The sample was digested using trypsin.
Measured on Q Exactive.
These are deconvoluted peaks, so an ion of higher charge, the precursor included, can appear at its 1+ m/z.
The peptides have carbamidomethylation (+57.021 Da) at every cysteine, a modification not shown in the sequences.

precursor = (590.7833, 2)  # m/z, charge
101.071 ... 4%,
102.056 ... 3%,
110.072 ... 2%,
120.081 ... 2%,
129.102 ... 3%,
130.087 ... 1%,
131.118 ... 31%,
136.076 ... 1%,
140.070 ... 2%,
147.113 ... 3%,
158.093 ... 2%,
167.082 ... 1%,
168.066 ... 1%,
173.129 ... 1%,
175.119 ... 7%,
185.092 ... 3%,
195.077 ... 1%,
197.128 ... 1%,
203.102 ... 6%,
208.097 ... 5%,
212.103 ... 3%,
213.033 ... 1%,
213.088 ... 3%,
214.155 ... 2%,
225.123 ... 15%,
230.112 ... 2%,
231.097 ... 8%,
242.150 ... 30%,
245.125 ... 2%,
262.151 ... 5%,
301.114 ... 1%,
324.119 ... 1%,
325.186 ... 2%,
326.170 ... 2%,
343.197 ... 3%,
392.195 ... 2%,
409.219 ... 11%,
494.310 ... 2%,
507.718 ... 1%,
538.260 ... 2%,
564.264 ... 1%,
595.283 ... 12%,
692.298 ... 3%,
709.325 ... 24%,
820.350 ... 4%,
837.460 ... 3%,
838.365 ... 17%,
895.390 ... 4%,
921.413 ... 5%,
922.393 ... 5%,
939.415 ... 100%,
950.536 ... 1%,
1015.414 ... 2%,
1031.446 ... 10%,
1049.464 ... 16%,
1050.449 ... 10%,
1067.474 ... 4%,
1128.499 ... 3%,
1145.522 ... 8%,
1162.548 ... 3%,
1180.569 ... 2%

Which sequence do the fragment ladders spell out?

A neutral mass of 1179.552 Da follows from the precursor at m/z 590.7833 with charge 2+.

From a start of water plus a proton (19.018), the y ions read from the C-terminal end:
y1 175.119: +156.101 = R
y2 262.151: +87.032 = S
y3 409.219: +147.068 = F
y4 538.260: +129.041 = E
y5 595.283: +57.023 = G
y6 709.325: +114.042 = N
y7 838.365: +129.040 = E
y8 939.415: +101.050 = T
y9 1067.474: +128.059 = Q
Last y ion to MH+: 113.09 = L/I

Here is the b series, read from the N-terminus and starting from a proton (1.007):
b2 242.150: +241.143 = possibly L/I + Q (order not shown)
b3 343.197: +101.047 = T

The peptide assignment is LQTENGEFSR, for which the calculated mass is 1179.552 Da. Telling L from I takes more than these masses.

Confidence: 99%
Identified fragments: 101.07 [Imm-Q]; 102.06 [Imm-E]; 120.08 [Imm-F]; 158.09 [y1-NH3]; 175.12 [y1]; 203.10 [internal TE-CO]; 212.10 [internal QT-H2O]; 213.09 [internal TE-H2O]; 214.16 [a2]; 225.12 [b2-NH3]; 230.11 [internal QT]; 231.10 [internal TE]; 242.15 [b2]; 245.13 [y2-NH3]; 262.15 [y2]; 301.11 [internal ENG]; 325.19 [b3-H2O]; 326.17 [b3-NH3]; 343.20 [b3]; 392.20 [y3-NH3]; 409.22 [y3]; 538.26 [y4]; 595.28 [y5]; 692.30 [y6-NH3]; 709.33 [y6]; 820.35 [y7-H2O]; 838.37 [y7]; 921.41 [y8-H2O]; 922.39 [y8-NH3]; 939.42 [y8]; 1049.46 [y9-H2O]; 1050.45 [y9-NH3]; 1067.47 [y9]